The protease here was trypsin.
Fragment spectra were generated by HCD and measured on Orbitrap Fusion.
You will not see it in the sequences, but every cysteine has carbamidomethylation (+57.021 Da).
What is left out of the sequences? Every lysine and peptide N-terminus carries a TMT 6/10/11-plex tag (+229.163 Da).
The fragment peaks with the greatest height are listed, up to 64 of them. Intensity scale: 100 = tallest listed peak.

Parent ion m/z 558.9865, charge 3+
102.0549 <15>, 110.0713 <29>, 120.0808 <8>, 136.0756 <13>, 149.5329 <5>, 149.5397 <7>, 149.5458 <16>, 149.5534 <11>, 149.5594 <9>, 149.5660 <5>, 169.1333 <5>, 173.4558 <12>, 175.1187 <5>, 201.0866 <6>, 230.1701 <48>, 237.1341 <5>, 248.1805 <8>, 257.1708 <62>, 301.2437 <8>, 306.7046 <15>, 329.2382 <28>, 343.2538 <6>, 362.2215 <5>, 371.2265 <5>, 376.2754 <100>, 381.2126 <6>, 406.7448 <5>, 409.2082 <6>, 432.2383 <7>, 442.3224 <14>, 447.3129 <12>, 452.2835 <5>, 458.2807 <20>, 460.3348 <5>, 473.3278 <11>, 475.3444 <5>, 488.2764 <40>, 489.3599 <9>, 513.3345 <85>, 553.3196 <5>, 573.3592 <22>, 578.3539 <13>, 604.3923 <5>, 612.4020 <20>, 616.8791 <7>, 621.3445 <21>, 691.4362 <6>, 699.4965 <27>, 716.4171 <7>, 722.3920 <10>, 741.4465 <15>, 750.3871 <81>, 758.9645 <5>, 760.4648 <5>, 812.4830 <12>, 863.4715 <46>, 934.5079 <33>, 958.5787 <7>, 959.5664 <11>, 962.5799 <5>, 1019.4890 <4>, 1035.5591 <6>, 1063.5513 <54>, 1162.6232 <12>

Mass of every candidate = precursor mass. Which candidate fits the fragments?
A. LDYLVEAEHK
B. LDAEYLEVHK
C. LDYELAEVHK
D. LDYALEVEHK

Candidate C.

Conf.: confident, 99%
Identified fragments: [(376.2754, "y(1)"), (513.3345, "y(2)"), (257.1708, "y(2)^2+"), (612.4020, "y(3)"), (306.7046, "y(3)^2+"), (741.4465, "y(4)"), (371.2265, "y(4)^2+"), (812.4830, "y(5)"), (406.7448, "y(5)^2+"), (343.2538, "b(1)"), (458.2807, "b(2)"), (621.3445, "b(3)"), (750.3871, "b(4)"), (863.4715, "b(5)"), (934.5079, "b(6)"), (1063.5513, "b(7)"), (1162.6232, "b(8)"), (362.2215, "y(4)-H2O^2+"), (722.3920, "a(4)"), (1035.5591, "a(7)"), (201.0866, "int AE"), (237.1341, "int VH"), (102.0549, "Imm-E"), (110.0713, "Imm-H"), (136.0756, "Imm-Y"), (230.1701, "intact tag")]